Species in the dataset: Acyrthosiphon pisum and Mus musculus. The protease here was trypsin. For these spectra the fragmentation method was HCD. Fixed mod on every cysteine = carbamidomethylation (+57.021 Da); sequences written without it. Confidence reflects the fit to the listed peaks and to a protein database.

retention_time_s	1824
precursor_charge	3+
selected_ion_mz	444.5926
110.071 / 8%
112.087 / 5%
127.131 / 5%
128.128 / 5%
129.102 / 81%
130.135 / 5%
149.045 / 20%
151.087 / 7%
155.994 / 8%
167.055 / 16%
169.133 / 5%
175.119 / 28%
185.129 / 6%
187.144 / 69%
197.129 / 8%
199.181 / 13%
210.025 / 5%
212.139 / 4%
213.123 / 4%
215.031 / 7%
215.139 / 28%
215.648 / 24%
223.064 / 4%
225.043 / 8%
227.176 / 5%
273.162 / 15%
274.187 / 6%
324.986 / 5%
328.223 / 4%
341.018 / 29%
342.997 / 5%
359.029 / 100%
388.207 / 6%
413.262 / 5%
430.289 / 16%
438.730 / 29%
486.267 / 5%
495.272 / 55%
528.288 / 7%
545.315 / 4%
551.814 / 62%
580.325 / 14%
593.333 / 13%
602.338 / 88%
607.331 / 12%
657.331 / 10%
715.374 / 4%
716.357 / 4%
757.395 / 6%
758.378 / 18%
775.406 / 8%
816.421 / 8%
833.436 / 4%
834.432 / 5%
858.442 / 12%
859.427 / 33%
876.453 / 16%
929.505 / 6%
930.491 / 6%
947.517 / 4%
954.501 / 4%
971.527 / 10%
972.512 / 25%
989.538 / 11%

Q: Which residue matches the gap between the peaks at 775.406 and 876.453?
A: Measured gap 101.047 versus residue mass 101.048: a match to threonine (T).

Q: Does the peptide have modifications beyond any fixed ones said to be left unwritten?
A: None to report.

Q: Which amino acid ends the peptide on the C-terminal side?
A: It is arginine (R).

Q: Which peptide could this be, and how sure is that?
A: KTILTTEDRVR
Confidence: 99%
Runners-up: -

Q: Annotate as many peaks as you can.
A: 175.119: y1 | 274.187: y2 | 430.289: y3 | 215.648: y3++ | 545.315: y4 | 273.162: y4++ | 775.406: y6 | 388.207: y6++ | 876.453: y7 | 438.730: y7++ | 989.538: y8 | 495.272: y8++ | 551.814: y9++ | 602.338: y10++ | 413.262: y3-NH3 | 528.288: y4-NH3 | 657.331: y5-NH3 | 757.395: y6-H2O | 758.378: y6-NH3 | 858.442: y7-H2O | 859.427: y7-NH3 | 971.527: y8-H2O | 972.512: y8-NH3 | 486.267: y8-H2O++ | 593.333: y10-H2O++ | 212.139: b2-H2O | 213.123: b2-NH3 | 187.144: int(TI-CO) | 197.129: int(TI-H2O) | 199.181: int(IL-CO) | 215.139: int(TI) | 227.176: int(IL) | 328.223: int(TIL) | 112.087: immonium R-NH3

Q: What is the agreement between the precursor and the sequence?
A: The calculated m/z equals 444.5929; accordingly, the error equals -0.7 ppm.